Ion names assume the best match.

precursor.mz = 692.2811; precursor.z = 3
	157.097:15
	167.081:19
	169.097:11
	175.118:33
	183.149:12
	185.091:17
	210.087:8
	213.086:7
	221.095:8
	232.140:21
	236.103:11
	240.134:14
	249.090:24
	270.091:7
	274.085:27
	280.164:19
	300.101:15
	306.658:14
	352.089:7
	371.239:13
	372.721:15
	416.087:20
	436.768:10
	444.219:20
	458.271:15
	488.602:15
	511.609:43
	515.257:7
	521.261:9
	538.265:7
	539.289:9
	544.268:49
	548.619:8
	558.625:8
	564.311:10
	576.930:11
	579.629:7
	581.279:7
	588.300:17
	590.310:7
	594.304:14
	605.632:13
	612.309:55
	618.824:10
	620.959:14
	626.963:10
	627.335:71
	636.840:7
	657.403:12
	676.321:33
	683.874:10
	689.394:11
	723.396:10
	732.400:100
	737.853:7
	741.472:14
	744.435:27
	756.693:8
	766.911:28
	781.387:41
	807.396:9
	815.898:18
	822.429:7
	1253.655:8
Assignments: y1 = 175.118, y3 = 371.239, y4 = 458.271, y6 = 657.403, y7 = 744.435, y7²⁺ = 372.721, y8²⁺ = 436.768, b2 = 249.090, b3 = 416.087, y11-H3PO4²⁺ = 564.311, y13-H3PO4²⁺ = 676.321, y15-H3PO4²⁺ = 781.387, b2-CH4SO = 185.091, b3-CH4SO = 352.089, a2 = 221.095
Top candidate: M(+15.99)TS(+79.97)PIGS(+79.97)GS(+79.97)EKSAKSPVR
Probability: 98%
Other contenders: none
PTMs: oxidation on M1, phosphorylation on S3, phosphorylation on S7 and phosphorylation on S9 | Theoretical neutral mass: 2073.8245 Da | Intensity explained: 25% | From protein: Neurofilament protein (NF220, Q25388) | Order not fixed by the main ion series: M1-T2, P4-E10, A13-K14, P16-V17

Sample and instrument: The study covers Homo sapiens and Doryteuthis pealeii. Protein cleavage by trypsin. The instrument in this experiment was Orbitrap Exploris 480; ions were fragmented by HCD.